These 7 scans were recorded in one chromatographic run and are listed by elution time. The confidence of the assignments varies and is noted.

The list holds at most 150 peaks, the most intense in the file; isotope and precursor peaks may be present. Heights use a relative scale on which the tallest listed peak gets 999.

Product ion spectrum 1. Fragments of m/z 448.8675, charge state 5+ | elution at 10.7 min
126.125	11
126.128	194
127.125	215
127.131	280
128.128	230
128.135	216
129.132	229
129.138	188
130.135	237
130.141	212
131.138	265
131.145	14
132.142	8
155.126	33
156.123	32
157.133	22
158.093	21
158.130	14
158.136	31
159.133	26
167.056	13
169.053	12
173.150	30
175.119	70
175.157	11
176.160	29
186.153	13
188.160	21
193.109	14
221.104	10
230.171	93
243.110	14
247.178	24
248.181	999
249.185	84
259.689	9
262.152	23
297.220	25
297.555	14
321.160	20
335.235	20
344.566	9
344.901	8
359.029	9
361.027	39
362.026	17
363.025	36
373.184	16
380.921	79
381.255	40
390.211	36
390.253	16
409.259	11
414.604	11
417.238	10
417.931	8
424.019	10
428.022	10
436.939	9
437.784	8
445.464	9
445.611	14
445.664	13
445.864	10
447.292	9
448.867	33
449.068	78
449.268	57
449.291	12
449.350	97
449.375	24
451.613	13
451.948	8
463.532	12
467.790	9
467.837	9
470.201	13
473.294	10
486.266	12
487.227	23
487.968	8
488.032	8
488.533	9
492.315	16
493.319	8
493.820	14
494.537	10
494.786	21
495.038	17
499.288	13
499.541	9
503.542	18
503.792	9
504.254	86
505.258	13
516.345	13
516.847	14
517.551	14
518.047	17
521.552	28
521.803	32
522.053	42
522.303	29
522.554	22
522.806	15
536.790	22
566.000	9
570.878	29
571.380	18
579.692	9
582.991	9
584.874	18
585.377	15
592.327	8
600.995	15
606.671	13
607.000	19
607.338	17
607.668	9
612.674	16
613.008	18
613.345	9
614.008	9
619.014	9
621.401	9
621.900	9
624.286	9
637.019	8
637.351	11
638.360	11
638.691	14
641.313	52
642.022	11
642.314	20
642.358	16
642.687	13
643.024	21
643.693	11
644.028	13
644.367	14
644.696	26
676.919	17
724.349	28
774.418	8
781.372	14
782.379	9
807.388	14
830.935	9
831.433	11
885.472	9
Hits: no peptide assigned

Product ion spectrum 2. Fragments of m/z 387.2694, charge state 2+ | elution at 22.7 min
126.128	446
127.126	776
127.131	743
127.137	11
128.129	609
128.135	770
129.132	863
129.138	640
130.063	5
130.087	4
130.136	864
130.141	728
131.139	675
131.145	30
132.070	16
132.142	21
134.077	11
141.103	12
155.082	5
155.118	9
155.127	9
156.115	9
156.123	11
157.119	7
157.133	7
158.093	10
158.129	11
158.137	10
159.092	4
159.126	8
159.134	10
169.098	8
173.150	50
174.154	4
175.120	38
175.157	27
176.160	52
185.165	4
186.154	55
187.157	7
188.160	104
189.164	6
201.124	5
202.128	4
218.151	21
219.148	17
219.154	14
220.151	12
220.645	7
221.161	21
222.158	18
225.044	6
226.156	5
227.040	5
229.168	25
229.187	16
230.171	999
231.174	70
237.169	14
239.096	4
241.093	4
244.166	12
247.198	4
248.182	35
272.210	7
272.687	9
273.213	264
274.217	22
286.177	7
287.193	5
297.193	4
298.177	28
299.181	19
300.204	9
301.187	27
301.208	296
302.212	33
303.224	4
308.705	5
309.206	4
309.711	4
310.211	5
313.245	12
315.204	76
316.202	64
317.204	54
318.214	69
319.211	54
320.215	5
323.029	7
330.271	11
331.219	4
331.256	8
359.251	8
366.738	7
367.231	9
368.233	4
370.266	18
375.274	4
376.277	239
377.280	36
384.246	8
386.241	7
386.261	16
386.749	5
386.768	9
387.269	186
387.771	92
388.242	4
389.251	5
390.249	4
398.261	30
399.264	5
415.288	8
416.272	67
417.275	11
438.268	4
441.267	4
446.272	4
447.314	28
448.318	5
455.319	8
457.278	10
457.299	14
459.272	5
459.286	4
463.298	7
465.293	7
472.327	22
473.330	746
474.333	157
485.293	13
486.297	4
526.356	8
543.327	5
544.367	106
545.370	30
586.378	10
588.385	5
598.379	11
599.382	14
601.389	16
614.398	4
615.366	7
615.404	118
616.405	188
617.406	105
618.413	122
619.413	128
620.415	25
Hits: not identified

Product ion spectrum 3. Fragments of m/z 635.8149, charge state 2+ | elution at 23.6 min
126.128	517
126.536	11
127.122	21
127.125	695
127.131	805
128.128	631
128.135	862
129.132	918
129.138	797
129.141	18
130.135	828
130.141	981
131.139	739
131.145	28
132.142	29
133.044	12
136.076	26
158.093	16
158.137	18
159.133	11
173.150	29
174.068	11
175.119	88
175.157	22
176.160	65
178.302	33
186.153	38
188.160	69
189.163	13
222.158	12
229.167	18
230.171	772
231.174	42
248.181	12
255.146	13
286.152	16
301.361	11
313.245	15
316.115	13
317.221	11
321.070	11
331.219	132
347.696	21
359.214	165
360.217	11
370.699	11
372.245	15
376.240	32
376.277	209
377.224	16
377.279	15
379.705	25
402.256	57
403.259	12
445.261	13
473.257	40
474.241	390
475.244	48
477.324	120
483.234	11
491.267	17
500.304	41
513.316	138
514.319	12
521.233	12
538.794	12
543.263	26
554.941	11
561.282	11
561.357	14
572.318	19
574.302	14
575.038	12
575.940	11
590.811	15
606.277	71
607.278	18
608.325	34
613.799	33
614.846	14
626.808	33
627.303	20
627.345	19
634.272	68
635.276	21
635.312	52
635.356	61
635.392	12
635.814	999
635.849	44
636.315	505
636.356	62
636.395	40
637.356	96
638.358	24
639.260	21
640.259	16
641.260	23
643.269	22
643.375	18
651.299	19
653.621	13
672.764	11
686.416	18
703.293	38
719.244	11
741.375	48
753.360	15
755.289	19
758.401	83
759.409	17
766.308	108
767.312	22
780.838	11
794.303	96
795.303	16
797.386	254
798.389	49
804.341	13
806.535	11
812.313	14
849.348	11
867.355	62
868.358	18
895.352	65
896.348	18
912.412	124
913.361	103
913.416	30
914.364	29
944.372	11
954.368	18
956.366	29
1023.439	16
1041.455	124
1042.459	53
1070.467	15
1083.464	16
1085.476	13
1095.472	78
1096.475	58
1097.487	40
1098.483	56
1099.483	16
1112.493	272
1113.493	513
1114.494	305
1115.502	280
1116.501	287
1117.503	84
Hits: no peptide assigned

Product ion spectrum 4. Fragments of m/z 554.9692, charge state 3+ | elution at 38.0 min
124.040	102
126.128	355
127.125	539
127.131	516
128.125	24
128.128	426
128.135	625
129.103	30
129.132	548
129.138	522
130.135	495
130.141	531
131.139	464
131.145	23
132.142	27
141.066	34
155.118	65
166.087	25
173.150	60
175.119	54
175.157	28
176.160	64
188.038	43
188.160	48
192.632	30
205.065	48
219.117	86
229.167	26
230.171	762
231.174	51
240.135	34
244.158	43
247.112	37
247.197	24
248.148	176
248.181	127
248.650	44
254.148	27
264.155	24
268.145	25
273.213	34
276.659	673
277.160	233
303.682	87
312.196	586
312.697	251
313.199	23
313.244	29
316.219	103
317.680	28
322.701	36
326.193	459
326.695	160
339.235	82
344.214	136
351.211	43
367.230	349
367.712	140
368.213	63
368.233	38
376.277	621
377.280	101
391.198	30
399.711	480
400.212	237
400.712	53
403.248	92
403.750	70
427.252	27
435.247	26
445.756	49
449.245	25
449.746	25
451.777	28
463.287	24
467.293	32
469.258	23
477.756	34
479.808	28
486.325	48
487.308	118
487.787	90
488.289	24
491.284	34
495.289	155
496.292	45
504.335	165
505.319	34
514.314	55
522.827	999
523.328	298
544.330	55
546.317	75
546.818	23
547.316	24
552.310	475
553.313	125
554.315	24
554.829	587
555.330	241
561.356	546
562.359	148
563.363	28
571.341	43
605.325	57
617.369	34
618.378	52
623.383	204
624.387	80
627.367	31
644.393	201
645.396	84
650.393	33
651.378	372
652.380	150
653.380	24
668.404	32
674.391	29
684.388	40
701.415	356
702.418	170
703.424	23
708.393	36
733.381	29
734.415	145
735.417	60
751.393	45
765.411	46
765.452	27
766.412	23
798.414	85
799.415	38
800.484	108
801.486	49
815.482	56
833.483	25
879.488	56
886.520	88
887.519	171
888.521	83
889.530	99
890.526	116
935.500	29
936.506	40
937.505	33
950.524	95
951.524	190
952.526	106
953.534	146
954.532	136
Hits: unassigned

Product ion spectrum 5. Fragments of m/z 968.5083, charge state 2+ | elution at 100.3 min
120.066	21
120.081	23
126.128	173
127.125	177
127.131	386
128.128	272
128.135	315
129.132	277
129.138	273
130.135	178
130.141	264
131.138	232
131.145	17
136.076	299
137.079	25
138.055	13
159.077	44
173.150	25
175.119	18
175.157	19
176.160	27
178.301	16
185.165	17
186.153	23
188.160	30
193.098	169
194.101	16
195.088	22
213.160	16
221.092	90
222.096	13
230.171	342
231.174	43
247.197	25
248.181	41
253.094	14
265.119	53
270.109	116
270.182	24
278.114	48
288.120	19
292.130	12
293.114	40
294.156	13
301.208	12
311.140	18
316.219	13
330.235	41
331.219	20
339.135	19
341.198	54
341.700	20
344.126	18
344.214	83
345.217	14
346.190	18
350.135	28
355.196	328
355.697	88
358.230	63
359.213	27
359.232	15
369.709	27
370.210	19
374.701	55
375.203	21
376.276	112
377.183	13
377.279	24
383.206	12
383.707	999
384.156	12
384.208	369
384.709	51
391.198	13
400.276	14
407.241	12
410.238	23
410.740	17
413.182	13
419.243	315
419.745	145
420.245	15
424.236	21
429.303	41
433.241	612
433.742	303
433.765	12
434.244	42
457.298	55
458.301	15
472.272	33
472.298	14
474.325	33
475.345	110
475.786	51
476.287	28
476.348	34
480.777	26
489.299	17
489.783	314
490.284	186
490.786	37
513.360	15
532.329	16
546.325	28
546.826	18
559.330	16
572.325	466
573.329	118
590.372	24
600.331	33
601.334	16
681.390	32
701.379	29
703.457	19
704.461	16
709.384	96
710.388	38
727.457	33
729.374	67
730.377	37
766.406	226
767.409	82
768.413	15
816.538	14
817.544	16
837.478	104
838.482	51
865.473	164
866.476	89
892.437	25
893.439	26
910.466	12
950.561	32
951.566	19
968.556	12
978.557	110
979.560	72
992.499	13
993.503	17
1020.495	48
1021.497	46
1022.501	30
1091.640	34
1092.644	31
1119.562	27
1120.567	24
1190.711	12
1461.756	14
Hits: none found
A peptide near this m/z would explain some peaks: [TMT6plex]-QNQEYQVLLDVK[TMT6plex], 2+, precursor 968.05. Ions: y1 = 376.276; b2 = 472.272; y2 = 475.345; y3 = 590.372; b3 = 600.331; y4 = 703.457; b4 = 729.374; y5 = 816.538; b5 = 892.437; b6 = 1020.495; b7 = 1119.562

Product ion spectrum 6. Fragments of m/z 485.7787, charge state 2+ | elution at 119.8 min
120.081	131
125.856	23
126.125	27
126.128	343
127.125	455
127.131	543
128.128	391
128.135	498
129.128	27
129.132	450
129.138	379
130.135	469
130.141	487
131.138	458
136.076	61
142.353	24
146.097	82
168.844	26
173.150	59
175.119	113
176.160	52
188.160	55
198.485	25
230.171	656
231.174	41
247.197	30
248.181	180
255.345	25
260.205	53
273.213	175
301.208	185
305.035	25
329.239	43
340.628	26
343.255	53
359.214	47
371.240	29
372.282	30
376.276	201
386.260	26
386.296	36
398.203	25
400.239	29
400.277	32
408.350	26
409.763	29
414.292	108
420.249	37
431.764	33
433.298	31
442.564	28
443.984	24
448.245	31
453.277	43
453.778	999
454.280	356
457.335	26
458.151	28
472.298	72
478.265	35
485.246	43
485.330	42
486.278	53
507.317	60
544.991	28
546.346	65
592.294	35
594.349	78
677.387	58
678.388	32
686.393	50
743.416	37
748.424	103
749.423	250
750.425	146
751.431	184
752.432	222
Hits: not identified

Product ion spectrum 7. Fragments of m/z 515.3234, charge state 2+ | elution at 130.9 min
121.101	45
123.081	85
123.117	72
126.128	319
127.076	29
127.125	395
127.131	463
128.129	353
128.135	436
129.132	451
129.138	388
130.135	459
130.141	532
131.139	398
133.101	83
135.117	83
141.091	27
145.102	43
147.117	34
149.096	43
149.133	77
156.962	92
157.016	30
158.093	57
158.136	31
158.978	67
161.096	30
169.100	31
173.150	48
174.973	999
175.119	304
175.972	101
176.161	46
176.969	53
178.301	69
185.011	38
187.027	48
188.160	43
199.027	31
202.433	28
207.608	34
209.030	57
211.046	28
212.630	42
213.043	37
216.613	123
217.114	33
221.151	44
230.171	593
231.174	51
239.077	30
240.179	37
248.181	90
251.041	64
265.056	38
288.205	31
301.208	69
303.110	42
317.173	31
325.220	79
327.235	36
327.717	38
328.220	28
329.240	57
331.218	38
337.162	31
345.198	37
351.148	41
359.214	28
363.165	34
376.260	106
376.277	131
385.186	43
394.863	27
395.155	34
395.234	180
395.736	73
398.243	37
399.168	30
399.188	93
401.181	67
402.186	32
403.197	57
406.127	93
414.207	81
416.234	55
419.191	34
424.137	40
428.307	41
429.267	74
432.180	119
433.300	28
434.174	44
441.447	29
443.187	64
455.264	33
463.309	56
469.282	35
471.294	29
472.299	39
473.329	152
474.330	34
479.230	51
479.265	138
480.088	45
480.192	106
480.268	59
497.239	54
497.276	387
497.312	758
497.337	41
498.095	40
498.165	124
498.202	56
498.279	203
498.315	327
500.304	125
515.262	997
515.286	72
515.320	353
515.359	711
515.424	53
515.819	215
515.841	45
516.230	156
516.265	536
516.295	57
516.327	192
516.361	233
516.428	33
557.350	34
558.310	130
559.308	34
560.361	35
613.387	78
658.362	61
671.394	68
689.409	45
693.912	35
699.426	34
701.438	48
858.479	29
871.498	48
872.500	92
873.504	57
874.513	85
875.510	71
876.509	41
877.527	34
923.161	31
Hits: no reliable match

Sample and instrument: Biological source: Mus musculus. The sample: material: spinal cord, Triton X-100 insoluble fraction; extract: 0.5% Triton X-100 insoluble fraction. Proteins were proteolysed with trypsin. The mass spectrometer was Orbitrap Fusion Lumos.